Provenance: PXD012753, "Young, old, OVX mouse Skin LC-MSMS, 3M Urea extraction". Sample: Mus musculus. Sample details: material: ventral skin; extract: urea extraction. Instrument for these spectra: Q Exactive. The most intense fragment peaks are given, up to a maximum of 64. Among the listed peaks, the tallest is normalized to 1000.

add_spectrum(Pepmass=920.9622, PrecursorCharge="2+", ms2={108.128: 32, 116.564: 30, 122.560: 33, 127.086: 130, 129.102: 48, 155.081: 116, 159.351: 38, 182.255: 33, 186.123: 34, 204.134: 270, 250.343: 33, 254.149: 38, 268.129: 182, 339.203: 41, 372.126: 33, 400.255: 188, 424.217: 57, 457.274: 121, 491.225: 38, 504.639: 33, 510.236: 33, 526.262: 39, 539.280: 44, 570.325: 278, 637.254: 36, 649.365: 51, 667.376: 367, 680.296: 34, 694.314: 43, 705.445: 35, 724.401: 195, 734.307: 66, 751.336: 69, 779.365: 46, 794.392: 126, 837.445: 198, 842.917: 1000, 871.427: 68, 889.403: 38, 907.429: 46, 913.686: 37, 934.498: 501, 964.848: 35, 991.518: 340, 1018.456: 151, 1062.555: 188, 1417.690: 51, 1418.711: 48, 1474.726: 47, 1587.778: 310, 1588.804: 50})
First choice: VGPPGPSGN(ox)AGPP(ox)GPP(ox)GPVGK
Reliability: high
Alternative assignments: VGPPGPSGN(ox)AGPP(ox)GP(ox)PGPVGK - very low
The doubt is over which residue is modified.
PTMs: oxidation on N9, oxidation on P13 and oxidation on P16; Monoisotopic mass: 1839.9115 Da; Error: -0.9 ppm; Bonds covered: 13 of 20; Protein: Collagen alpha-1(I) chain (Col1a1, P11087); Observed mass: 1839.910 Da; Stretches of unproven order: P4-N9, P18-V19, G20-K21
Explained peaks (top candidate): GP-CO internal at 127.086, a2 at 129.102, GP internal at 155.081, y2-H2O at 186.123, y2 at 204.134, b3 at 254.149, GPP(ox) internal at 268.129, y4 at 400.255, P(ox)GPVG internal at 424.217, y5 at 457.274, y6 at 570.325, y7 at 667.376, y8 at 724.401, b9 at 779.365, y18++ at 794.392, y9 at 837.445, y19++ at 842.917, y20++ at 871.427, b11 at 907.429, y10 at 934.498, y11 at 991.518, y12 at 1062.555, y18 at 1587.778, y18 M+1 at 1588.804